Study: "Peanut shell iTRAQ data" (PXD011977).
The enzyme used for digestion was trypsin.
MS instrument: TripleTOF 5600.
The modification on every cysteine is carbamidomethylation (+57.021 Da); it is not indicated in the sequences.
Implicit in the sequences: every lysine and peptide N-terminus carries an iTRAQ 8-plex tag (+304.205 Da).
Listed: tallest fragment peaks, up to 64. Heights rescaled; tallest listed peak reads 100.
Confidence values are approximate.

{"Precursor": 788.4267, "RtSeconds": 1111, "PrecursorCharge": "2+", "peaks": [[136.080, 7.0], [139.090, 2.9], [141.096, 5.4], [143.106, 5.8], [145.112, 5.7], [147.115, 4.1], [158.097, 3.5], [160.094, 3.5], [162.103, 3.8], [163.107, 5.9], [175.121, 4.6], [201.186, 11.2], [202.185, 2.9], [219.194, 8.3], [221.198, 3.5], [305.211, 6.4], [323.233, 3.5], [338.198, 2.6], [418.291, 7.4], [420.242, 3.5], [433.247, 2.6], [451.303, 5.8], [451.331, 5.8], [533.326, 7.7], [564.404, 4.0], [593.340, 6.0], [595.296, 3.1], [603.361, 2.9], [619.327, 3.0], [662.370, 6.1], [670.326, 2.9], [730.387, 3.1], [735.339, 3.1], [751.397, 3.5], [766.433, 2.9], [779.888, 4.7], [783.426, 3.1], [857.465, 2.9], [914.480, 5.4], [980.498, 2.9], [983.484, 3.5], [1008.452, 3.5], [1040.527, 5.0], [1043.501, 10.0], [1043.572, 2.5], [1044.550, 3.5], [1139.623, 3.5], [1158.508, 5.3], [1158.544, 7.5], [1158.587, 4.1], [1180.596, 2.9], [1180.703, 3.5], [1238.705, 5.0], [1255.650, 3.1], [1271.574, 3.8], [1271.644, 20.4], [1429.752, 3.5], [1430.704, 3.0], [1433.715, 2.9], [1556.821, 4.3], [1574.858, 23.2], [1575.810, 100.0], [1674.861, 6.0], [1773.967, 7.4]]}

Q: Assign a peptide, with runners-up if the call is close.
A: IDEGTYGVVYR 99%

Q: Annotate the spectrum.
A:
m/z 175.121: y1+
m/z 418.291: b1+
m/z 533.326: b2+
m/z 593.340: y5+
m/z 662.370: b3+
m/z 857.465: y7+
m/z 914.480: y8+
m/z 983.484: b6+
m/z 1040.527: b7+
m/z 1043.501: y9+
m/z 1158.544: y10+

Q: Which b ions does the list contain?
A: b1, b2, b3, b6 and b7.